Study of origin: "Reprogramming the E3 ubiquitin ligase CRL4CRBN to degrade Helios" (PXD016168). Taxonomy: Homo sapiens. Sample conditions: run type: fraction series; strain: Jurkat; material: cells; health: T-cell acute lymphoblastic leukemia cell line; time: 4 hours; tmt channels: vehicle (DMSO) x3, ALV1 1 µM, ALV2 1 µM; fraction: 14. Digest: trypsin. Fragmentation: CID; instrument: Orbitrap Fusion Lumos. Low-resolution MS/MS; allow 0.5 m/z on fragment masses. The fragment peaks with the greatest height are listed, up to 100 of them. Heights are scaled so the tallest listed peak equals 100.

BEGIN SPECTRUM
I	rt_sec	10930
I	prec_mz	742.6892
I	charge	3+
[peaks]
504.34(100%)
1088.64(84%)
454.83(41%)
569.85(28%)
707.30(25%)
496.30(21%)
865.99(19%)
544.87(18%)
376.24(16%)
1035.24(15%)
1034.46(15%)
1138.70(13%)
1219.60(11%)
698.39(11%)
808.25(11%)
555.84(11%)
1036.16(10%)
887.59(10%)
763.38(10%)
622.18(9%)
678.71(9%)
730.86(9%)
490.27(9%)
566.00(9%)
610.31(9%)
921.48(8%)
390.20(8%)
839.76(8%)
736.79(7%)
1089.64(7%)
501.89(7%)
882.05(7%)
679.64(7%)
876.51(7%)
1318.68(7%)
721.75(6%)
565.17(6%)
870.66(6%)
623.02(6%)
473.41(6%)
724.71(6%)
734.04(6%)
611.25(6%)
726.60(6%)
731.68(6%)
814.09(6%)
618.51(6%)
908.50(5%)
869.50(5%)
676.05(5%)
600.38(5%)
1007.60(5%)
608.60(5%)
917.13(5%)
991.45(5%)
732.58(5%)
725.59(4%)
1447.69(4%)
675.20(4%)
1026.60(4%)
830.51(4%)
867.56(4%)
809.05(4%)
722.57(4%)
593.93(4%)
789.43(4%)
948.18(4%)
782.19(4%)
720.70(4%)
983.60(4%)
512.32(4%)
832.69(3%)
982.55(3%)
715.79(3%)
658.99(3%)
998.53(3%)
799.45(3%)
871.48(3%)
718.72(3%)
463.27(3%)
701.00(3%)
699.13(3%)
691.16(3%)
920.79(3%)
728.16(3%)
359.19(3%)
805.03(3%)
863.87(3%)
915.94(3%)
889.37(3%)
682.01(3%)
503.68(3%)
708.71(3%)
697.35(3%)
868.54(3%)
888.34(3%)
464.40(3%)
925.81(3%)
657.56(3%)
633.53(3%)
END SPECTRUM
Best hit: [TMT6plex]-EHPWEVMPDLYFYRD
Reliability: almost certain, 99%
Monoisotopic mass: 2225.0455 Da
Intensity explained: 50%
Peptide ends: one end was not made by the enzyme
Residues whose order the peaks leave open: P3-W4, Y13-R14
Peak annotations: 600.38: y4, 763.38: y5, 876.51: y6, 991.45: y7, 1088.64: y8, 544.87: y8++, 1219.60: y9, 610.31: y9++, 1318.68: y10, 1447.69: y11, 865.99: y13++, 359.19: b1, 908.50: b5, 454.83: b5++, 1007.60: b6, 504.34: b6++, 1138.70: b7, 569.85: b7++, 814.09: b11++, 887.59: b12++, 698.39: b14+++, 496.30: b2 or y7++, 1089.64: y8 13C